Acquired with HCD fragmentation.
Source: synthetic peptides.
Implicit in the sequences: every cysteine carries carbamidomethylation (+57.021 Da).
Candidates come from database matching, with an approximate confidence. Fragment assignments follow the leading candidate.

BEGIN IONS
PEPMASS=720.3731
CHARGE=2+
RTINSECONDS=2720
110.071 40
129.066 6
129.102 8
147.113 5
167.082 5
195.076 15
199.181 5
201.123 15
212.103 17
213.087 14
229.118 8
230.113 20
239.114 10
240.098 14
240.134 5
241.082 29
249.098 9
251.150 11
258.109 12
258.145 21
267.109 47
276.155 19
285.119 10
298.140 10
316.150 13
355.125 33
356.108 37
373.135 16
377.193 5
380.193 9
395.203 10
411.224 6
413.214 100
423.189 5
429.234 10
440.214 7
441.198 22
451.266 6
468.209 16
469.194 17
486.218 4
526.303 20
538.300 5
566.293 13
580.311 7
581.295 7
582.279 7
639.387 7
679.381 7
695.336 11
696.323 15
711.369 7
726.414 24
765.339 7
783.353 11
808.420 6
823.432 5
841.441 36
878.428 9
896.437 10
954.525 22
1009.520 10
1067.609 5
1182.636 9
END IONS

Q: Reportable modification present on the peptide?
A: No, nothing to report.

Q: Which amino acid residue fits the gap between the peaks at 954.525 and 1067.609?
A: With a residue mass of 113.084, leucine or isoleucine (L/I) matches the gap of 113.084.

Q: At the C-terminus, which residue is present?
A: K = lysine.

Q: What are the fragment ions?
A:
- y_1 +K, 147.113
- y_2 +E, 276.155
- y_3 +H, 413.214
- y_4 +I, 526.303
- y_5 +L, 639.387
- y_6 +S, 726.414
- y_7 +D, 841.441
- y_8 +L, 954.525
- y_9 +L, 1067.609
- y_10 +D, 1182.636
- b_2 +QE, 258.109
- b_3 +D, 373.135
- b_4 +L, 486.218
- y_1-H2O, 129.102
- y_2-H2O, 258.145
- y_3-H2O, 395.203
- y_7-H2O, 823.432
- b_2-H2O, 240.098
- b_2-NH3, 241.082
- b_3-H2O, 355.125
- b_3-NH3, 356.108
- b_4-H2O, 468.209
- b_4-NH3, 469.194
- b_5-H2O, 581.295
- b_5-NH3, 582.279
- b_6-H2O, 696.323
- b_7-H2O, 783.353
- b_8-H2O, 896.437
- b_9-H2O, 1009.520
- a_2, 230.113
- p-H2O^2+, 711.369
- int(SL), 201.123
- int(DL), 229.118
- int(HE-CO), 239.114
- int(HE-H2O), 249.098
- int(IH), 251.150
- int(HE), 267.109
- int(LDS-H2O), 298.140
- int(LDS), 316.150
- int(IHE), 380.193
- int(LLDS), 429.234
- int(SLIH), 451.266
- immonium H, 110.071

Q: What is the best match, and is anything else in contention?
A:
- QEDLLDSLIHEK - 99%

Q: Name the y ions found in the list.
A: y1, y2, y3, y4, y5, y6, y7, y8, y9 and y10.

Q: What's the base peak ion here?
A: The peak at m/z 413.214 comes from y_3, that is, the last 3 residues (HEK), charge 1+.

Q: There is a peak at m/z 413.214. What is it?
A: That's y_3 at m/z 413.214, in other words the last 3 residues (HEK), charge 1+.